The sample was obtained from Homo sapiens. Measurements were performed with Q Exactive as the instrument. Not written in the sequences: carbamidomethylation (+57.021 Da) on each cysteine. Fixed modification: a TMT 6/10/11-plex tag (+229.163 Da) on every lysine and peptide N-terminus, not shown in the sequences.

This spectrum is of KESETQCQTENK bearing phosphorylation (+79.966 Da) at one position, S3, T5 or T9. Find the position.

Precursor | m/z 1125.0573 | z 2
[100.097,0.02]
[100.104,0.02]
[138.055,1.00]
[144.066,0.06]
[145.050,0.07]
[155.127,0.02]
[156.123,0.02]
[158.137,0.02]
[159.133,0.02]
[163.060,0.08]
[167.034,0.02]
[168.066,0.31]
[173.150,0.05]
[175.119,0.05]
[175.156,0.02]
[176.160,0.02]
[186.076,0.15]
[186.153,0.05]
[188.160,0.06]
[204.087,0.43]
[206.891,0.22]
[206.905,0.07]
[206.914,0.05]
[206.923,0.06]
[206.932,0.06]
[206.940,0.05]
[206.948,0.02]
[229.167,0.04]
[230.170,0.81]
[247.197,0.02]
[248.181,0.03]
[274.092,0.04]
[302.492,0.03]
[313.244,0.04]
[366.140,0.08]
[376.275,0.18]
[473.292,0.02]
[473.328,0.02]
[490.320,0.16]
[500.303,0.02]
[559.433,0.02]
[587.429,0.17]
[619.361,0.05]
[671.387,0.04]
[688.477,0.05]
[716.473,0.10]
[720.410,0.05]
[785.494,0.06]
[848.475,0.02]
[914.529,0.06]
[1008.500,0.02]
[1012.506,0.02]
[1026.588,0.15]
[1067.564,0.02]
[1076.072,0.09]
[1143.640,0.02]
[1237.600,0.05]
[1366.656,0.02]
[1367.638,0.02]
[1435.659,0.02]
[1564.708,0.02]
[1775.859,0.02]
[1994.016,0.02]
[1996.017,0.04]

Agreement with b4 at 1012.506, y8 at 1237.600 and y9 at 1366.656 is found for S3 but not for T5. On the basis of y4 at 720.410, y6 at 1008.500 and y8 at 1237.600, the site that fits is S3, not T9. The site turns out to be S3: KES[+79.9663]ETQCQTENK.

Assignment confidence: 99%
Fragment matches:
y1	376.275
y2	490.320
y3	619.361
y4	720.410
y5	848.475
y6	1008.500
y8	1237.600
y9	1366.656
b1	587.429
b2	716.473
b4	1012.506
y2-17	473.292
y10-98	1435.659
y11-98	1564.708
b3-98	785.494
b4-98	914.529
b6-98	1143.640
b11-98	1775.859
a1	559.433
a2	688.477
precursor-98^2	1076.072
whole tag	230.170
y9 isotope	1367.638